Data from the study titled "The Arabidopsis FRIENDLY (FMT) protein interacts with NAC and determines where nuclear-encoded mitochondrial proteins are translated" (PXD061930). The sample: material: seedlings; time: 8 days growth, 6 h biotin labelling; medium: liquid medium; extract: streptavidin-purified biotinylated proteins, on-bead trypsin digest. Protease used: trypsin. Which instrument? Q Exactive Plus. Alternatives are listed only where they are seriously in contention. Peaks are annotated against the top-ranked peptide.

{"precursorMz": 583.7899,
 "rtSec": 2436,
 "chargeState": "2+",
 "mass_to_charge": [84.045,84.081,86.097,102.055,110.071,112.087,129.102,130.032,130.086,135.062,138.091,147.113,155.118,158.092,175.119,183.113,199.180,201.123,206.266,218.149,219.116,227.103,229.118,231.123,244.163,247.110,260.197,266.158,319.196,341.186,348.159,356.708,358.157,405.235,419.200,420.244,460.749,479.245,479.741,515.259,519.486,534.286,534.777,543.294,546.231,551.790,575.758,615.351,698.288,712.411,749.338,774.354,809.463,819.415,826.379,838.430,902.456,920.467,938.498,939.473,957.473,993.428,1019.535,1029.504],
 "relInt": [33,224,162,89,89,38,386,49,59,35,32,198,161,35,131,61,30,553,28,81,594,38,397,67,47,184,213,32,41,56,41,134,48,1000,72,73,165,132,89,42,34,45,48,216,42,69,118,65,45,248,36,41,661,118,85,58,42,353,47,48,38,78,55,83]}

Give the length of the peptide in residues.
A total of 11 residues.

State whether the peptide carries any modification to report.
Yes, this peptide carries oxidation on M1.

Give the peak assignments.
147.113 → y1
218.149 → y2
319.196 → y3
420.244 → y4
819.415 → y8
920.467 → y9
1019.535 → y10
247.110 → b2
348.159 → b3
129.102 → y1-H2O
130.086 → y1-NH3
201.123 → y2-NH3
902.456 → y9-H2O
183.113 → b2-CH4SO
219.116 → a2
551.790 → p-CH4SO++
84.081 → imm(K-NH3)
86.097 → imm(L/I)

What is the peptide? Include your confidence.
M[Oxidation]VTGDNLTTAK (near certain)

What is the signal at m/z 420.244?
At m/z 420.244: y4, corresponding to the last 4 residues (TTAK), charge 1+.

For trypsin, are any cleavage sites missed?
None.

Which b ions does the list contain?
b2 and b3.

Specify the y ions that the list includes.
y1, y2, y3, y4, y8, y9 and y10.